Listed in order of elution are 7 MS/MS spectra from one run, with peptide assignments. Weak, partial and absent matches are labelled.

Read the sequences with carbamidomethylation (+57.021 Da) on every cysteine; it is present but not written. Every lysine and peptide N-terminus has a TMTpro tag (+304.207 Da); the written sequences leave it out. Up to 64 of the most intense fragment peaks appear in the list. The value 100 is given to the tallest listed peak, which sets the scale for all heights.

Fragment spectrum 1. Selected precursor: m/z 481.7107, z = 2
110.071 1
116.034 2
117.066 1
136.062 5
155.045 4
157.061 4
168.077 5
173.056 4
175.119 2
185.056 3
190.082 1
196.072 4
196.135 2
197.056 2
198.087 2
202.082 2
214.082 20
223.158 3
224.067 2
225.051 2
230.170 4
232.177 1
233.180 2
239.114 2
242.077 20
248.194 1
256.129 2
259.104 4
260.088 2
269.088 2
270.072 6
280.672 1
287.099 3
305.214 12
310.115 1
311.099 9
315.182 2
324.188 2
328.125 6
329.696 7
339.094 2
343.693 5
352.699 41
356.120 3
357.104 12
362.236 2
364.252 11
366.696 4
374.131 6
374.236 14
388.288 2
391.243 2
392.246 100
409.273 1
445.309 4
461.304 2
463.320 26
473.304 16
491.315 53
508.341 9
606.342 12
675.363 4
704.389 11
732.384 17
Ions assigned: none made
Candidate: none found
Neutral mass: 961.407 Da

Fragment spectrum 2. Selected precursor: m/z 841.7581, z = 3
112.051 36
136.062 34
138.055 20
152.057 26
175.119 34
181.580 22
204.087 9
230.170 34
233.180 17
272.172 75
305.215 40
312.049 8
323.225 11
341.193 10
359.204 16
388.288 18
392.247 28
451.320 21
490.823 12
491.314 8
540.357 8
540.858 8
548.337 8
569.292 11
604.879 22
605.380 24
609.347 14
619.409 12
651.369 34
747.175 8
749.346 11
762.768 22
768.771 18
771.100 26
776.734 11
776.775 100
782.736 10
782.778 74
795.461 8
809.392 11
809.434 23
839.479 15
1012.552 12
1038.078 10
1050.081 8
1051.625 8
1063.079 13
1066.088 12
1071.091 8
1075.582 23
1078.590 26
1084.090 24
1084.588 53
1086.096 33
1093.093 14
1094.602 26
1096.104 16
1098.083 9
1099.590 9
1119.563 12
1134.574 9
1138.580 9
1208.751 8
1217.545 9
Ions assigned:
y1+: 175.119
y2+: 272.172
tag ion: 305.215
y3-H3PO4+: 341.193
b1+: 392.247
b4++: 490.823
b2+: 491.314
b5++: 540.357
b5++ M+1: 540.858
b3+: 548.337
b6++: 604.879
b6++ M+1: 605.380
y6-H3PO4+: 651.369
y6+: 749.346
b10-H2O++: 795.461
b6+: 1208.751
y11-H3PO4+: 1217.545
Candidate: SVGKVEPSSQS(+79.97)PGRS(+79.97)PR
Confidence in the match: 0.60
Other possibilities: SVGKVEPSS(+79.97)QSPGRS(+79.97)PR 0.25; SVGKVEPS(+79.97)SQSPGRS(+79.97)PR 0.15
Neutral mass: 2522.252 Da

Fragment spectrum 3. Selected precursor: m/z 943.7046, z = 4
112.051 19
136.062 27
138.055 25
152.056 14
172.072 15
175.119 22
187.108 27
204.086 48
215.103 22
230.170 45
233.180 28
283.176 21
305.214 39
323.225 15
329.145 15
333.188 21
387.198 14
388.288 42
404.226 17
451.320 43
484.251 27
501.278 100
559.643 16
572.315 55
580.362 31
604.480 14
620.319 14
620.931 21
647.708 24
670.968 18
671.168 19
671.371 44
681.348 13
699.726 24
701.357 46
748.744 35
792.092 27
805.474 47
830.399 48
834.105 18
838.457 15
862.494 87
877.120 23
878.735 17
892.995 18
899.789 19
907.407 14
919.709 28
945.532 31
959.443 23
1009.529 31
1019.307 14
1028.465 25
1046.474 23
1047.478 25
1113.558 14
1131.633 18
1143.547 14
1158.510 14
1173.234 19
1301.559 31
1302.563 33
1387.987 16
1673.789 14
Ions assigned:
y1+: 175.119
tag ion: 305.214
y3+: 333.188
y4-NH3+: 387.198
y4+: 404.226
y5-NH3+: 484.251
y5+: 501.278
y6+: 572.315
b3++: 620.931
b9+++: 647.708
y7+: 701.357
b12+++: 748.744
y8+: 830.399
y9+: 959.443
y10-H2O+: 1028.465
y10+: 1046.474
y10+ M+1: 1047.478
y13-H3PO4+: 1301.559
y13-H3PO4+ M+1: 1302.563
Candidate: AKKPEEESESSEEGS(+79.97)ESEEEAPAGTR
Confidence in the match: 0.45
Other possibilities: AKKPEEESESSEEGSES(+79.97)EEEAPAGTR 0.20; AKKPEEES(+79.97)ESSEEGSESEEEAPAGTR 0.10; AKKPEEESES(+79.97)SEEGSESEEEAPAGTR 0.10
Neutral mass: 3770.789 Da

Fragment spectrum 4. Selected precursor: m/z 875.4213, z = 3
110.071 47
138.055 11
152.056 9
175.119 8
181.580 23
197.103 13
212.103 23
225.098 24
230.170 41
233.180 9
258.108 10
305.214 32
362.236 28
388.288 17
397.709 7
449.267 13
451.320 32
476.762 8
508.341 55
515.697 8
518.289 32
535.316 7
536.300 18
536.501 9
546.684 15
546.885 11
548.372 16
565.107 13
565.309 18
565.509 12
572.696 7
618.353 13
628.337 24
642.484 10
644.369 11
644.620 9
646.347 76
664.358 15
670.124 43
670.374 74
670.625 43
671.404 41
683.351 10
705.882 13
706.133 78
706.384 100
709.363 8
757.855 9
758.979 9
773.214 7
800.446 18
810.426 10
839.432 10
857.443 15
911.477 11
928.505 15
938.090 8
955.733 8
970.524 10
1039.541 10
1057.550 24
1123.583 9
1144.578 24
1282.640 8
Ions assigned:
H immonium: 110.071
tag ion: 305.214
b1+: 362.236
b2+: 449.267
y1+: 451.320
y2+: 508.341
b3-H2O+: 518.289
b3+: 536.300
b4-H2O+: 646.347
b4+: 664.358
y3+: 671.404
y4+: 800.446
b6-H2O+: 857.443
y5-NH3+: 911.477
y5+: 928.505
b7-H2O+: 970.524
y6-H2O+: 1039.541
y6+: 1057.550
y7+: 1144.578
Candidate: GSSQPNLS(+79.97)TSHSEQEYGK
Confidence in the match: 0.45
Other possibilities: GSSQPNLSTS(+79.97)HSEQEYGK 0.20; GSSQPNLST(+79.97)SHSEQEYGK 0.15; GSS(+79.97)QPNLSTSHSEQEYGK 0.15
Neutral mass: 2623.242 Da

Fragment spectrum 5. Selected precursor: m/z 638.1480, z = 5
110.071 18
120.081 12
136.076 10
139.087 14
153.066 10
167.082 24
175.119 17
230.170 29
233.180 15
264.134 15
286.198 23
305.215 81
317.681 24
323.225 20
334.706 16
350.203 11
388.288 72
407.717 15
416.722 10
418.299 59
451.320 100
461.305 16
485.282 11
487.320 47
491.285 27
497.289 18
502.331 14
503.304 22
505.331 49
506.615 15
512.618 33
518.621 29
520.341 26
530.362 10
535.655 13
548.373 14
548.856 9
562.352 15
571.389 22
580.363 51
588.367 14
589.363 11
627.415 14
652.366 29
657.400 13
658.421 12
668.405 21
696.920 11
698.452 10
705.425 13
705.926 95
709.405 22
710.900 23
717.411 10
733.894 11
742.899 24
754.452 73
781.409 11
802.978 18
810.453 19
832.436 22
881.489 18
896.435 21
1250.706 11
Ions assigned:
tag ion: 305.215
b1+: 418.299
y1+: 451.320
b2-H2O+: 487.320
SK-H2O internal: 502.331
y8+++: 503.304
b2+: 505.331
SK internal: 520.341
PK internal: 530.362
y9+++: 535.655
y2-H2O+: 562.352
y2+: 580.363
b3-CH4SO+: 588.367
PPK internal: 627.415
b3+: 652.366
y6++: 657.400
y7-H2O++: 696.920
PPKA internal: 698.452
y7++: 705.926
y3+: 709.405
b4-CH4SO+: 717.411
b8-H3PO4++: 742.899
y8++: 754.452
b4+: 781.409
y9++: 802.978
y4+: 810.453
b5-CH4SO+: 832.436
y5+: 881.489
b5+: 896.435
Candidate: LSM(+15.99)EDSKS(+79.97)PPPKATEEK
Confidence in the match: 0.80
Other possibilities: LSM(+15.99)EDS(+79.97)KSPPPKATEEK 0.20
Neutral mass: 3185.704 Da

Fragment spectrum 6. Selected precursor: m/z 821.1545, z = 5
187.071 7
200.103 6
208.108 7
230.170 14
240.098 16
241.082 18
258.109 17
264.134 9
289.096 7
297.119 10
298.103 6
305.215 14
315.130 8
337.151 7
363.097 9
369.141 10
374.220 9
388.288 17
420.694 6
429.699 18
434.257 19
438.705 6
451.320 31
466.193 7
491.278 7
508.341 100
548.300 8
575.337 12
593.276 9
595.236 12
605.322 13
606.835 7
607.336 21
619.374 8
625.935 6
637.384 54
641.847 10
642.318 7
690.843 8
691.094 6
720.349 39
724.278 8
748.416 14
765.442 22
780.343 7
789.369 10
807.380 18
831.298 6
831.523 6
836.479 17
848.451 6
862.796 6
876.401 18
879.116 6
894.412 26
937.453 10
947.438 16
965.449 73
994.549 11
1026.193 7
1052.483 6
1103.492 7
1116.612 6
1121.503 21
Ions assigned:
GE internal: 187.071
AQ internal: 200.103
EQ-H2O internal: 240.098
EQ internal: 258.109
GAC internal: 289.096
EQG-H2O internal: 297.119
tag ion: 305.215
EQG internal: 315.130
CSD internal: 363.097
y4-H2O++: 374.220
b1+: 434.257
y1+: 451.320
b2+: 491.278
y2+: 508.341
b3+: 548.300
b4+: 605.322
y3-H2O+: 619.374
y3+: 637.384
b5+: 720.349
y4-NH3+: 748.416
y4+: 765.442
b6-H2O+: 789.369
b6+: 807.380
y5+: 836.479
b7-H2O+: 876.401
b7+: 894.412
a8+: 937.453
b8-H2O+: 947.438
b8+: 965.449
y7+: 994.549
parent++++: 1026.193
b9+: 1052.483
b10-H3PO4+: 1121.503
Candidate: EGGGDSSASS(+79.97)PTEEEQEQGEIGACSDEGTAQEGK
Confidence in the match: 0.75
Other possibilities: EGGGDSSASSPTEEEQEQGEIGACS(+79.97)DEGTAQEGK 0.05; EGGGDSSASSPT(+79.97)EEEQEQGEIGACSDEGTAQEGK 0.05
Neutral mass: 4100.736 Da

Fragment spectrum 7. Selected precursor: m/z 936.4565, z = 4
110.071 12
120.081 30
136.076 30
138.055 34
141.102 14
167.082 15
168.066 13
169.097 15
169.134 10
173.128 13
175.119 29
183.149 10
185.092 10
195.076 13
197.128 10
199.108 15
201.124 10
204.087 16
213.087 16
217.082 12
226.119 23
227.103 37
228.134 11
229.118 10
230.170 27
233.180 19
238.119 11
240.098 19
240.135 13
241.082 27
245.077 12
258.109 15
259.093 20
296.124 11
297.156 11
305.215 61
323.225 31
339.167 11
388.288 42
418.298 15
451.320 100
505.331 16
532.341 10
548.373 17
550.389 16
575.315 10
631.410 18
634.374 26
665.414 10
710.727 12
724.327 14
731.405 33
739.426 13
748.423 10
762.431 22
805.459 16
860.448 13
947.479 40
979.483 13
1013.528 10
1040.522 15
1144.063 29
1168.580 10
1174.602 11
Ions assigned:
H immonium: 110.071
Y immonium: 136.076
y1+: 175.119
tag ion: 305.215
b2+: 505.331
y5+: 575.315
b3+: 634.374
y7+: 731.405
b4+: 762.431
y8+: 860.448
y9+: 947.479
b16-H3PO4++: 979.483
b6+: 1040.522
b19-H3PO4++: 1144.063
b7+: 1168.580
y11+: 1174.602
Candidate: SLEQYDQVLDGAHGAS(+79.97)LTDLANLSEGVSLAER
Confidence in the match: 0.80
Other possibilities: SLEQYDQVLDGAHGASLT(+79.97)DLANLSEGVSLAER 0.05
Neutral mass: 3741.797 Da

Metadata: Sampled organism(s): Homo sapiens. Peptides were generated by digestion with trypsin. The instrument in this experiment was Orbitrap Fusion Lumos; ions were fragmented by HCD.